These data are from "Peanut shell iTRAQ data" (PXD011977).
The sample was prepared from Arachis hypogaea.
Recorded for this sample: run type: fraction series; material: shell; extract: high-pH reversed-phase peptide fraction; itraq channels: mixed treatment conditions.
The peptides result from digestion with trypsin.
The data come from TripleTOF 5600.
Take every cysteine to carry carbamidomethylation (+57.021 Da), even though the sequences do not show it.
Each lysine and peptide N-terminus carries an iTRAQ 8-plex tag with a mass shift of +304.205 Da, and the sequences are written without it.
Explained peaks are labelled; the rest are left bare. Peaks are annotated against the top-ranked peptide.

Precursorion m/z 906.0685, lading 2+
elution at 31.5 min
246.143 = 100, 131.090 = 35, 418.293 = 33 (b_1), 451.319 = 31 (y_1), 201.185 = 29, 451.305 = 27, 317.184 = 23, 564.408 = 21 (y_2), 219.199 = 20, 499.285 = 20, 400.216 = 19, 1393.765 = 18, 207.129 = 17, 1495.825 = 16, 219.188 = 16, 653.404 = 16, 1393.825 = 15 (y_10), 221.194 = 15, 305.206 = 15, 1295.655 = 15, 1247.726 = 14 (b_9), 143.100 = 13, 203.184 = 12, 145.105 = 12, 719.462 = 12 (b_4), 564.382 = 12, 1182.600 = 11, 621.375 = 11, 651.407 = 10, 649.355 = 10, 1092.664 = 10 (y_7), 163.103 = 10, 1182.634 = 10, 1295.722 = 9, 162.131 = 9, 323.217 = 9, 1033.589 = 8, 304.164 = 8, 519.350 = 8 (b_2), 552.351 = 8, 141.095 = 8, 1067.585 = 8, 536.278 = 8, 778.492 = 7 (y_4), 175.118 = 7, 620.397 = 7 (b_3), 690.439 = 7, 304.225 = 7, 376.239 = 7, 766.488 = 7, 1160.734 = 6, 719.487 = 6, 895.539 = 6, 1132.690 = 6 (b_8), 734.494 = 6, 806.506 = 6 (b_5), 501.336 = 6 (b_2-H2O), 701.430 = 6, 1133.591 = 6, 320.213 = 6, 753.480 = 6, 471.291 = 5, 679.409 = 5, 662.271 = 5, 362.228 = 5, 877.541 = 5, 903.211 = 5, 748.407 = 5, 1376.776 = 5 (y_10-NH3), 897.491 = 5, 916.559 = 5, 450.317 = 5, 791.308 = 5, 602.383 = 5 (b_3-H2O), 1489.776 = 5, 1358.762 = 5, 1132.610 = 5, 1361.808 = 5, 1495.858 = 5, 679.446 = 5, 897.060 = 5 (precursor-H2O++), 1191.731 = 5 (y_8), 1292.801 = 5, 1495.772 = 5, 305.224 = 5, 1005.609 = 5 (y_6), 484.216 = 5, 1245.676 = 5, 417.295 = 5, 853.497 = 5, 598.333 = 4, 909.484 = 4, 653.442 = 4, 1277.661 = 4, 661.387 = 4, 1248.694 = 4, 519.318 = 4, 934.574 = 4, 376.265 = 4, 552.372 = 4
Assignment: ITTVSQVVDLK (very strong)
Modified residues: only the fixed ones; Explained intensity: 20%; Residues whose order the peaks leave open: Q6-V7